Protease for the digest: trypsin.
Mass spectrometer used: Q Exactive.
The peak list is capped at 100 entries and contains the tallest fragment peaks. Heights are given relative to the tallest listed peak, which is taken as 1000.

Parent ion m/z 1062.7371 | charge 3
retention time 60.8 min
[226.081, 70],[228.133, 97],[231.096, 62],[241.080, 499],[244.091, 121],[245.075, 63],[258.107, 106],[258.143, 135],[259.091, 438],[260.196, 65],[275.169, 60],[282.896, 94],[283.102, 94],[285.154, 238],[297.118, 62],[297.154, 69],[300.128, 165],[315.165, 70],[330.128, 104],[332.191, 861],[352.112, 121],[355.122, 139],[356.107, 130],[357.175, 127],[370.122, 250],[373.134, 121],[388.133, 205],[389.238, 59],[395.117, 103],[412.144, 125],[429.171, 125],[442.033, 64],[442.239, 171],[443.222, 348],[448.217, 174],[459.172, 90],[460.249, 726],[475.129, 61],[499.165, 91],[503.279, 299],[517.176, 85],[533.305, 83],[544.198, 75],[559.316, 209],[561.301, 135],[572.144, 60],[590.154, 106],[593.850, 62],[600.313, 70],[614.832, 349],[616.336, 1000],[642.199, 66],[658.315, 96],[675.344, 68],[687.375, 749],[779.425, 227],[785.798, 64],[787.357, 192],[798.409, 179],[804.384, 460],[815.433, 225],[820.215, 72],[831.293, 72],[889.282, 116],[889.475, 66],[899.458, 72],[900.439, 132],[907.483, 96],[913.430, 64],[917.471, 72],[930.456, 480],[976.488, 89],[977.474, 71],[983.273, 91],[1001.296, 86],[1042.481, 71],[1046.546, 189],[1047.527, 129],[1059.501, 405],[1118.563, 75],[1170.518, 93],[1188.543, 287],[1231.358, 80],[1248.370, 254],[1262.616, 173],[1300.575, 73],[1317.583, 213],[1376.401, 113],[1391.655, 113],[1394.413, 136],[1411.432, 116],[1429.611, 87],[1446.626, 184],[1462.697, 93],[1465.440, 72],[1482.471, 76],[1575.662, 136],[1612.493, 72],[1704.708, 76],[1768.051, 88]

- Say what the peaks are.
  228.133 → int VQ
231.096 → int EE-CO
241.080 → int EE-H2O
244.091 → int DQ
245.075 → int ED
258.107 → int QE
258.143 → y2-NH3+
259.091 → int EE
275.169 → y2+
283.102 → b3-NH3+
285.154 → int GVQ
300.128 → b3+
315.165 → y3-NH3+
330.128 → int AEE
332.191 → y3+
355.122 → int QED-H2O
370.122 → int EEE-H2O
373.134 → int QED
388.133 → int EEE
412.144 → b4-NH3+
429.171 → b4+
442.239 → y4-H2O+
443.222 → y4-NH3+
459.172 → int AEEE
460.249 → y4+
475.129 → int EDDD
517.176 → int EEEE
544.198 → b5+
559.316 → y5+
616.336 → y6+
642.199 → b6-NH3+
687.375 → y7+
798.409 → y8-NH3+
815.433 → y8+
889.282 → b8+
913.430 → y9-NH3+
930.456 → y9+
1001.296 → b9-NH3+
1042.481 → y10-NH3+
1059.501 → y10+
1188.543 → y11+
1248.370 → b11+
1317.583 → y12+
1394.413 → b12-NH3+
1411.432 → b12+
1429.611 → y13-NH3+
1446.626 → y13+
1465.440 → b13-NH3+
1482.471 → b13+
1575.662 → y14+
1704.708 → y15+

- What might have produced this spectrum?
  GNQEDDDDEDDYAEEEEEEDQAGVQGQK
How sure: 99%
Other candidates: none close

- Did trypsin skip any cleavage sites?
  Zero.

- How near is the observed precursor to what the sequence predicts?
  Taking 1062.7348 as the calculated m/z, the error equals +2.2 ppm.

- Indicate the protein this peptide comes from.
  Acidic leucine-rich nuclear phosphoprotein 32 family member (ANP32E, A0A671UMS9), residues 204 to 231.